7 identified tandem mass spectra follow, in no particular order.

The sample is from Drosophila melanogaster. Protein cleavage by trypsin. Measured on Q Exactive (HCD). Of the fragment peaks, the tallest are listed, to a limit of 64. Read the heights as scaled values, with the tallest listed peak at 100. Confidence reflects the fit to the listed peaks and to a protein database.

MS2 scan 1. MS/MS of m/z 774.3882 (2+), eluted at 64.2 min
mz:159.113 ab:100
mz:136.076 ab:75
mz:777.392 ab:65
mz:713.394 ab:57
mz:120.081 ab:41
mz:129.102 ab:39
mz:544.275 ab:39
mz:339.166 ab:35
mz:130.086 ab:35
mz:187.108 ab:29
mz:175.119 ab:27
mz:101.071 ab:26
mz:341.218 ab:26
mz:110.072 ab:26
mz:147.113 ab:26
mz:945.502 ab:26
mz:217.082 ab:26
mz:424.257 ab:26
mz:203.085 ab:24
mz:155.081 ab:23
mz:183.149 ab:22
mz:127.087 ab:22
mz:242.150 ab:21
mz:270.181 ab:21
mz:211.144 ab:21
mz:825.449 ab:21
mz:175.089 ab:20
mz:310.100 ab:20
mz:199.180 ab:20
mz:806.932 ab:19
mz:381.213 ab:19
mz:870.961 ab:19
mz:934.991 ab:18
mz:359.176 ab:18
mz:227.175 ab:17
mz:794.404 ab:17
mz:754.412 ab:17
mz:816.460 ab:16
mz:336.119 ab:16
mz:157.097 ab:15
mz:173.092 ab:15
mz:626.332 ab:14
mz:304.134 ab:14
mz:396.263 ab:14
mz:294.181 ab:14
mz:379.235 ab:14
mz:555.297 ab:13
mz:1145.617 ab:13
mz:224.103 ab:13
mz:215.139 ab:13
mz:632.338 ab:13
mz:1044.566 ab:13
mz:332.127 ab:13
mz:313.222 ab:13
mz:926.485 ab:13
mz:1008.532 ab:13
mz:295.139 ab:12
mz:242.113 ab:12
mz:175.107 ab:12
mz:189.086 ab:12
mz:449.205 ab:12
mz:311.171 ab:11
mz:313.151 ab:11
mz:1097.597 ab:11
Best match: AMEATVEAISQEIR (confidence 0.90)
Elemental formula: C64H110N18O24S
Residues the ladder does not order: A1-M2, A8-I9, S10-I13
Peak identities: 101.071 -> Q immonium, 175.089 -> a2, 175.119 -> y1, 203.085 -> b2, 304.134 -> a3, 332.127 -> b3, 632.338 -> y5, 816.460 -> y7, 945.502 -> y8, 1044.566 -> y9, 1145.617 -> y10

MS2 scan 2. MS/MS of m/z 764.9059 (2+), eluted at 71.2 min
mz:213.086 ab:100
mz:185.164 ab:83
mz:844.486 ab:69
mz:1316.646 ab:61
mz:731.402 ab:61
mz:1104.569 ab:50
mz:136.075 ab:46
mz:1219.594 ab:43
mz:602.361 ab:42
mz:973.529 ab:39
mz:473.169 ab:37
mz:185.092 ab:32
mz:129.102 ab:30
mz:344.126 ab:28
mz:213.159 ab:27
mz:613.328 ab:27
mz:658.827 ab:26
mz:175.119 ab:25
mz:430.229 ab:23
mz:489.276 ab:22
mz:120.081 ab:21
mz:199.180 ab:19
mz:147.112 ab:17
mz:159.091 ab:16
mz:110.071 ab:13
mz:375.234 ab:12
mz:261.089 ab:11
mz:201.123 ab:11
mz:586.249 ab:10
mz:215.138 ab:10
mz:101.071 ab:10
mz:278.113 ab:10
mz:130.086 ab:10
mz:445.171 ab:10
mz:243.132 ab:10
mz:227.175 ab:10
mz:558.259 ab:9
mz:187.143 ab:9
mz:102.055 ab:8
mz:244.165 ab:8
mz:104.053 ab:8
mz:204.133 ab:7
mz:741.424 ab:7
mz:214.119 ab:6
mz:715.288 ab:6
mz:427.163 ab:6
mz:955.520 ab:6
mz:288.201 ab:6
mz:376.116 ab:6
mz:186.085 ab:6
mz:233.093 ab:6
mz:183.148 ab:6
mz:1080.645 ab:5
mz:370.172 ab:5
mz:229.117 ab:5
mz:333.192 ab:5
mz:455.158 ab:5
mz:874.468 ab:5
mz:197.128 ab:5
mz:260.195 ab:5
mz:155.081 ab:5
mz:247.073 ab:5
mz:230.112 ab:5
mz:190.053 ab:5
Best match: VIPDMELELNSLR (confidence 0.99)
Elemental formula: C66H113N17O22S
Residues the ladder does not order: V1-I2
Peak identities: 102.055 -> E immonium, 104.053 -> M immonium, 175.119 -> y1, 185.092 -> int(PD-28), 185.164 -> a2, 201.123 -> int(SL), 213.086 -> int(PD), 213.159 -> b2, 215.138 -> int(EL-28), 233.093 -> int(ME-28), 243.132 -> int(EL), 247.073 -> int(DM), 261.089 -> int(ME), 288.201 -> y2, 344.126 -> int(PDM), 375.234 -> y3, 376.116 -> int(DME), 473.169 -> int(PDME), 489.276 -> y4, 586.249 -> int(PDMEL), 602.361 -> y5, 658.827 -> y11^2, 731.402 -> y6, 844.486 -> y7, 955.520 -> y8-18, 973.529 -> y8, 1104.569 -> y9, 1219.594 -> y10, 1316.646 -> y11

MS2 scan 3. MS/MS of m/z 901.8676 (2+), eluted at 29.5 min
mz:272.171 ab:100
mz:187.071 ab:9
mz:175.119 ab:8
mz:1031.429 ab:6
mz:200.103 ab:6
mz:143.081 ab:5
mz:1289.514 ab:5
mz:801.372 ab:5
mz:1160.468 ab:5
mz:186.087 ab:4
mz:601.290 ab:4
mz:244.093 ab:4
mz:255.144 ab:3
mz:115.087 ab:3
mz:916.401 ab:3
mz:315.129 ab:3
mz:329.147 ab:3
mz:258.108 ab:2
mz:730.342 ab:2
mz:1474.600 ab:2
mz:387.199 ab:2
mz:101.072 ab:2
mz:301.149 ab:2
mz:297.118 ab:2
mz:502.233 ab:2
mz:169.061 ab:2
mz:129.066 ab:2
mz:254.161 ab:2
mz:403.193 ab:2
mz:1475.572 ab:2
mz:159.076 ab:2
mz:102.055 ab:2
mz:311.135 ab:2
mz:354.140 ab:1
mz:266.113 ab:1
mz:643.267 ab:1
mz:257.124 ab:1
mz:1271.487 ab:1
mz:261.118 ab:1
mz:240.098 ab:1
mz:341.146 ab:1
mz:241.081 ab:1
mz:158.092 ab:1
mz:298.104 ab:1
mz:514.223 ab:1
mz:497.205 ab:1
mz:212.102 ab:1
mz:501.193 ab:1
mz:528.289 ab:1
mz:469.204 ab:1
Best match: AAGEGQEEDDAEVDDPR (confidence 0.99)
Elemental formula: C70H107N21O35
Residues the ladder does not order: G5-Q6, V13-D14
Peak identities: 101.072 -> Q immonium, 102.055 -> E immonium, 115.087 -> a2, 129.066 -> int(AG), 143.081 -> b2, 158.092 -> y1-17, 159.076 -> int(GE-28), 169.061 -> int(GE-18), 175.119 -> y1, 186.087 -> int(GQ), 187.071 -> int(GE), 200.103 -> b3, 240.098 -> int(QE-18), 244.093 -> int(GEG), 254.161 -> y2-18, 255.144 -> y2-17, 258.108 -> int(QE), 272.171 -> y2, 297.118 -> int(EGQ-18), 301.149 -> a4, 311.135 -> b4-18, 315.129 -> int(EGQ), 329.147 -> b4, 387.199 -> y3, 514.223 -> b6, 601.290 -> y5, 643.267 -> b7, 730.342 -> y6, 801.372 -> y7, 916.401 -> y8, 1031.429 -> y9, 1160.468 -> y10, 1289.514 -> y11, 1474.600 -> y13

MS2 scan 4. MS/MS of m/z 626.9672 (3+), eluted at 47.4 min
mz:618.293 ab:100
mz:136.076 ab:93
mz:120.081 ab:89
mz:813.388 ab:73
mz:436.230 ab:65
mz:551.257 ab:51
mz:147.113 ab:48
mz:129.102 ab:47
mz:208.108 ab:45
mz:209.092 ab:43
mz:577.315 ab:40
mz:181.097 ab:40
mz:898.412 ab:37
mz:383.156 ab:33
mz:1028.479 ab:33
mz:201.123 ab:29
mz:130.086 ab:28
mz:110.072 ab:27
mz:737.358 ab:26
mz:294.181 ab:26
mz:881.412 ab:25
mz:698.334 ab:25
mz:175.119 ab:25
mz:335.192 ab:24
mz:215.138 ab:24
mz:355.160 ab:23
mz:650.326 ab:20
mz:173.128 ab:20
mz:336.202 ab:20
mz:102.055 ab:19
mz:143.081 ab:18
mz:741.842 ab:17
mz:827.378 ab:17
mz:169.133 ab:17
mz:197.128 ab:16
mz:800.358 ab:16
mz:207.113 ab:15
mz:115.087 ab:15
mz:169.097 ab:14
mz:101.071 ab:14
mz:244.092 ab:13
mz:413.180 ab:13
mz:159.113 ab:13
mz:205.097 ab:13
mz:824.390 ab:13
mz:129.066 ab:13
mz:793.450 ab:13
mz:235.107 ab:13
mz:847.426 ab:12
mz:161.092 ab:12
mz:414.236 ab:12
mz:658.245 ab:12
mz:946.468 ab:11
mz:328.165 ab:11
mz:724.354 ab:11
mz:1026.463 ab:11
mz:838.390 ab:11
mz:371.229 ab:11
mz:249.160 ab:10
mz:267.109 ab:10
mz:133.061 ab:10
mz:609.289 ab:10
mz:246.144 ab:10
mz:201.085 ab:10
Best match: VVHFSENPAAEAYESTK (confidence 0.90)
Elemental formula: C83H123N21O29
Residues the ladder does not order: V1-H3, F4-N7, P8-A9, A12-E14, S15-T16
Peak identities: 102.055 -> E immonium, 110.072 -> H immonium, 120.081 -> F immonium, 129.102 -> y1-18, 130.086 -> y1-17, 136.076 -> Y immonium, 147.113 -> y1, 335.192 -> y3, 336.202 -> b3, 609.289 -> y5-18, 618.293 -> b12-17^2, 698.334 -> y6, 813.388 -> b7, 827.378 -> y7, 881.412 -> y16-18^2, 898.412 -> y8

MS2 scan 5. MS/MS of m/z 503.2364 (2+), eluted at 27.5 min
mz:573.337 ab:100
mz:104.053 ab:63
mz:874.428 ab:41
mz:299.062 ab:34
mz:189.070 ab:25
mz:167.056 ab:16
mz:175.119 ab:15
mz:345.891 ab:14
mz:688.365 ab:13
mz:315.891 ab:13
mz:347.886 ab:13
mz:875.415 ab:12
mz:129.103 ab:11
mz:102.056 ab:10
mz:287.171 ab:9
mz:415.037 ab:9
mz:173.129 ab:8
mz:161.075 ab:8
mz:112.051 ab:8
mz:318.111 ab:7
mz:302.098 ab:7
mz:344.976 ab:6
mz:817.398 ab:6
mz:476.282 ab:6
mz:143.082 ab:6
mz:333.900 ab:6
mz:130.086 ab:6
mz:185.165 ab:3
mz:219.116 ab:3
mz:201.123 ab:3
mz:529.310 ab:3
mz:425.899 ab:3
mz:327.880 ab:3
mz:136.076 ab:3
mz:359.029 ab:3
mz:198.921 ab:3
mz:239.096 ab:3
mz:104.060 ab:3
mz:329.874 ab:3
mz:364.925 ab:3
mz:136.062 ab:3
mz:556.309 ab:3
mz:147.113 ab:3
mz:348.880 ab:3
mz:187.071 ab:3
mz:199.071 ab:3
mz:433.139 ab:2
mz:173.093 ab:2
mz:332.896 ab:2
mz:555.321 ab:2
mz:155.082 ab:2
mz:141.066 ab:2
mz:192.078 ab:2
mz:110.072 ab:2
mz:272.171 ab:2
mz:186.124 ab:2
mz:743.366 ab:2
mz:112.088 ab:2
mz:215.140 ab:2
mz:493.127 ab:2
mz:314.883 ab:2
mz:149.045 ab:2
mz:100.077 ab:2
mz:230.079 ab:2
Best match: MGEDPTTVR (confidence 0.99)
Elemental formula: C40H68N12O16S
Residues the ladder does not order: T6-V8
Peak identities: 102.056 -> E immonium, 104.053 -> M immonium, 112.088 -> R-17 immonium, 161.075 -> a2, 173.129 -> int(TV-28), 175.119 -> y1, 187.071 -> int(GE), 189.070 -> b2, 201.123 -> int(TV), 287.171 -> y5^2, 302.098 -> int(GED), 318.111 -> b3, 433.139 -> b4, 476.282 -> y4, 555.321 -> y5-18, 556.309 -> y5-17, 573.337 -> y5, 688.365 -> y6, 817.398 -> y7, 874.428 -> y8

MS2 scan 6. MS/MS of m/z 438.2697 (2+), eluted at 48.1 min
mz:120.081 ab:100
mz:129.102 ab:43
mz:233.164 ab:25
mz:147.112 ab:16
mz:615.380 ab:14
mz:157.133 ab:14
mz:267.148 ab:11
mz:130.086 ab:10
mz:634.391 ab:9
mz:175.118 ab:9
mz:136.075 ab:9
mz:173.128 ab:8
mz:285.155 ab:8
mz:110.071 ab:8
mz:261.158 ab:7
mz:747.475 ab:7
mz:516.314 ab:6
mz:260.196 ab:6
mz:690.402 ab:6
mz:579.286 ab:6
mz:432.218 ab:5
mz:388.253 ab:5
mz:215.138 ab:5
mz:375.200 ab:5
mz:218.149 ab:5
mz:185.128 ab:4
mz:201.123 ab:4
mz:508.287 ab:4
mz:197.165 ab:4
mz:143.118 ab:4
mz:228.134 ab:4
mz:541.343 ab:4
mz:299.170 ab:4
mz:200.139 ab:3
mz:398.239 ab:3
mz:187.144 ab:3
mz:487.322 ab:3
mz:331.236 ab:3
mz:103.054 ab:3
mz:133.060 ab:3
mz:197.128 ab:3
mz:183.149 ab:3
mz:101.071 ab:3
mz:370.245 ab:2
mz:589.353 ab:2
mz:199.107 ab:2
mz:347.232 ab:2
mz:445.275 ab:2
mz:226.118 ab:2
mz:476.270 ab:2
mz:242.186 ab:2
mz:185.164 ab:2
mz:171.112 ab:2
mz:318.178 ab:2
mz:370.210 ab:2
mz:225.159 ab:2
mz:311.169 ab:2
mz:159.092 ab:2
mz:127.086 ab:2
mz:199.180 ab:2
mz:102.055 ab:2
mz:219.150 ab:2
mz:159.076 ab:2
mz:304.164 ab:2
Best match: FIVANLAK (confidence 0.99)
Elemental formula: C42H70N10O10
Residues the ladder does not order: F1-I2
Peak identities: 120.081 -> F immonium, 129.102 -> y1-18, 130.086 -> y1-17, 143.118 -> int(VA-28), 147.112 -> y1, 157.133 -> int(LA-28), 171.112 -> int(VA), 185.128 -> int(LA), 200.139 -> y2-18, 201.123 -> y2-17, 218.149 -> y2, 228.134 -> int(NL), 233.164 -> a2, 261.158 -> b2, 285.155 -> int(VAN), 299.170 -> int(ANL), 331.236 -> y3, 370.210 -> int(ANLA), 398.239 -> int(IVAN), 445.275 -> y4, 516.314 -> y5, 615.380 -> y6

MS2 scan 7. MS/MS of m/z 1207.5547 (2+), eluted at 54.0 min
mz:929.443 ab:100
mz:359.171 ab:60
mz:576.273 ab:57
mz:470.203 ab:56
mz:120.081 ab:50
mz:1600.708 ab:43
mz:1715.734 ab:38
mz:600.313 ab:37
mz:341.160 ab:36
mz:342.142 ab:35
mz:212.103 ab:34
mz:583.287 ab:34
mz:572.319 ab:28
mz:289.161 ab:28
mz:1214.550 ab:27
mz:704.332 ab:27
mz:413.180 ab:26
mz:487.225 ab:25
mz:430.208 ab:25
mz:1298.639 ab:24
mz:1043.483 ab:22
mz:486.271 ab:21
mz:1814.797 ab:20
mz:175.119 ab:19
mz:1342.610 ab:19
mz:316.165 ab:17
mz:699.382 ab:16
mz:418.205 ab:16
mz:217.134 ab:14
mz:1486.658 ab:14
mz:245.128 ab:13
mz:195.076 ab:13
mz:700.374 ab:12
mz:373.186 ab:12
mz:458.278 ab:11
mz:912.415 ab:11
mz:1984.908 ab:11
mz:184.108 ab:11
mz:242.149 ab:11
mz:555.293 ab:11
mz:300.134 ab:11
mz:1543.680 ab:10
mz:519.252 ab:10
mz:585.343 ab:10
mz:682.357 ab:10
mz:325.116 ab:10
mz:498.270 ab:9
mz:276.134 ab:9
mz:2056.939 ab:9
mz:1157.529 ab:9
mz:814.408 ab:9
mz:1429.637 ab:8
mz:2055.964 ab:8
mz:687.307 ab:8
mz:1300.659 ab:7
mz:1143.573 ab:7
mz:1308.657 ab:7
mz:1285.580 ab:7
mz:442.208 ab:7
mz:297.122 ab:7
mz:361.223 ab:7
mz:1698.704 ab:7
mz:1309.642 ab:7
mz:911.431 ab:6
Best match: NPFAGLVDGGGSGAGNNPQQGTENR (confidence 0.99)
Elemental formula: C98H152N34O38
Residues the ladder does not order: N1-P2, P18-Q19
Peak identities: 120.081 -> F immonium, 175.119 -> y1, 184.108 -> a2, 195.076 -> b2-17, 212.103 -> b2, 217.134 -> int(PF-28), 242.149 -> int(AGL), 245.128 -> int(PF), 276.134 -> int(FAG), 289.161 -> y2, 316.165 -> int(PFA), 341.160 -> b3-18, 342.142 -> b3-17, 359.171 -> b3, 373.186 -> int(PFAG), 413.180 -> b4-17, 418.205 -> y3, 430.208 -> b4, 470.203 -> b5-17, 486.271 -> int(PFAGL), 487.225 -> b5, 519.252 -> y4, 572.319 -> a6, 576.273 -> y5, 583.287 -> b6-17, 585.343 -> int(PFAGLV), 600.313 -> b6, 682.357 -> b7-17, 687.307 -> y6-17, 699.382 -> b7, 704.332 -> y6, 814.408 -> b8, 911.431 -> b10-17, 912.415 -> y8-17, 929.443 -> y8, 1043.483 -> y9, 1157.529 -> y10, 1214.550 -> y11, 1285.580 -> y12, 1342.610 -> y13, 1429.637 -> y14, 1486.658 -> y15, 1543.680 -> y16, 1600.708 -> y17, 1698.704 -> y18-17, 1715.734 -> y18, 1814.797 -> y19, 1984.908 -> y21